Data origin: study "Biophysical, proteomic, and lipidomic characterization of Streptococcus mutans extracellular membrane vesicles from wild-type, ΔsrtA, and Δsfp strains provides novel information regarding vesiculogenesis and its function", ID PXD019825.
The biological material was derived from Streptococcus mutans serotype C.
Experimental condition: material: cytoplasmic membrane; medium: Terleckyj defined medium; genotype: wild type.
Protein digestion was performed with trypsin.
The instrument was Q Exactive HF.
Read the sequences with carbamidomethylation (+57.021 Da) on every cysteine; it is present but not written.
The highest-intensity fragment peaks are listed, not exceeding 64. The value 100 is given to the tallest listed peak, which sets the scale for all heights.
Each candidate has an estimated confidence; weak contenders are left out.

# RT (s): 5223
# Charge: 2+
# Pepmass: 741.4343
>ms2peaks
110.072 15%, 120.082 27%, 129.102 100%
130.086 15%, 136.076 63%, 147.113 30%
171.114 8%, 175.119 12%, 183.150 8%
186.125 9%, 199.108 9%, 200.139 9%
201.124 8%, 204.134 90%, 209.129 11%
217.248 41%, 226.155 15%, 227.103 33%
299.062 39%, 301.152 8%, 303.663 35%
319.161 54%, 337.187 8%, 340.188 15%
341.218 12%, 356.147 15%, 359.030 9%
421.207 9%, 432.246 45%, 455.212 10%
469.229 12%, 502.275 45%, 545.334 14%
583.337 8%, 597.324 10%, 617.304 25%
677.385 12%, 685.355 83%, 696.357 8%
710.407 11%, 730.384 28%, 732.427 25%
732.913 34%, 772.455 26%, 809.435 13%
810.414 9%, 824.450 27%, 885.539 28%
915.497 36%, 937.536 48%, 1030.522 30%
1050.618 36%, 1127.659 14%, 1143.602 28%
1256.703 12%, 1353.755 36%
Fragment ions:
129.102 → y1-H2O
130.086 → y1-NH3
147.113 → y1
186.125 → y2-H2O
199.108 → PE-CO internal
204.134 → y2
209.129 → b2-NH3
226.155 → b2
227.103 → PE internal
301.152 → y3-H2O
319.161 → y3
337.187 → b3-H2O
341.218 → LIN internal
356.147 → PEE internal
432.246 → y4
469.229 → PEEL internal
545.334 → y5
597.324 → b5
677.385 → y12^2
696.357 → PEELIN internal
710.407 → b6
732.427 → precursor-H2O^2
732.913 → precursor-NH3^2
772.455 → y7
824.450 → b7
885.539 → y8
937.536 → b8
1050.618 → b9
1127.659 → y10
1256.703 → y11
1353.755 → y12
Peptide: KPEELINIILDGK
Reliability: 0.99
Could also be: none in contention
Formula: C67H116N16O21; Theoretical neutral mass: 1480.8501 Da; Error: +2.7 ppm; Share of listed intensity explained: 57%; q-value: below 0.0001